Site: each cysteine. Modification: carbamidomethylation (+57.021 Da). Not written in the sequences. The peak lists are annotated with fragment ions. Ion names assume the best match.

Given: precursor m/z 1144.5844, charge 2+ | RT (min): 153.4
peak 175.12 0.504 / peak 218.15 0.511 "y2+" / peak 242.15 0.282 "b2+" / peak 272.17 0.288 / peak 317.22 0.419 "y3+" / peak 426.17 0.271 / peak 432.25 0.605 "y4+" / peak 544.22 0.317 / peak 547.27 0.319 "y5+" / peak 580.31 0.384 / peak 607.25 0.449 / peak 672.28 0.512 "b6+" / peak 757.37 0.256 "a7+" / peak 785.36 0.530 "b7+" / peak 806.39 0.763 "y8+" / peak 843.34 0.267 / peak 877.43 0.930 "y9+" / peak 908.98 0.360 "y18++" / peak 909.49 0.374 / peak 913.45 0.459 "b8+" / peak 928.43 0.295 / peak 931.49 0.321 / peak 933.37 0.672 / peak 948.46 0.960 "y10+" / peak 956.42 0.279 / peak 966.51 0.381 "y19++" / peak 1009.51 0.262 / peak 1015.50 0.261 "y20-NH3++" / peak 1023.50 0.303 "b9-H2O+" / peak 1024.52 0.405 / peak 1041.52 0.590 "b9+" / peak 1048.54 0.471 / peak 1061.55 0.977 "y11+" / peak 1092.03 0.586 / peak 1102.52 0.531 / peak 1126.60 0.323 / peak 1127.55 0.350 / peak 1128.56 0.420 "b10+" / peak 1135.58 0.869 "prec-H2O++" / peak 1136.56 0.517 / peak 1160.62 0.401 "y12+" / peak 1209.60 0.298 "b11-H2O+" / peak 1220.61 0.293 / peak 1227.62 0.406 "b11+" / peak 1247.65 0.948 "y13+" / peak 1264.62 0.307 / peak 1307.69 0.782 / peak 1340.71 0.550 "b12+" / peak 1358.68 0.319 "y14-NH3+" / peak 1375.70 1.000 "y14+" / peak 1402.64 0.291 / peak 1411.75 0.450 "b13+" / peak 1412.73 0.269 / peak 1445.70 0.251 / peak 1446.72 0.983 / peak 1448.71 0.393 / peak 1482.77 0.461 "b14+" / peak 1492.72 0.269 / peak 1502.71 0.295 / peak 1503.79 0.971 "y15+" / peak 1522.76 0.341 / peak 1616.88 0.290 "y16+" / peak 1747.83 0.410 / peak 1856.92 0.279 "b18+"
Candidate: LQDDEALKQSVLAASTADDVAK, 99%
Chemical formula: C96H162N26O38 | Theoretical neutral mass: 2287.1543 Da | Error: -0.0 ppm | Bonds covered: 16 of 21 | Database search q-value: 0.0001

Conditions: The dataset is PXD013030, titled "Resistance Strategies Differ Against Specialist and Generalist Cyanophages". Sample details: organism: Synechococcus; treatment: cyanophage infection. Digested with trypsin. Which instrument and fragmentation? Q Exactive and HCD.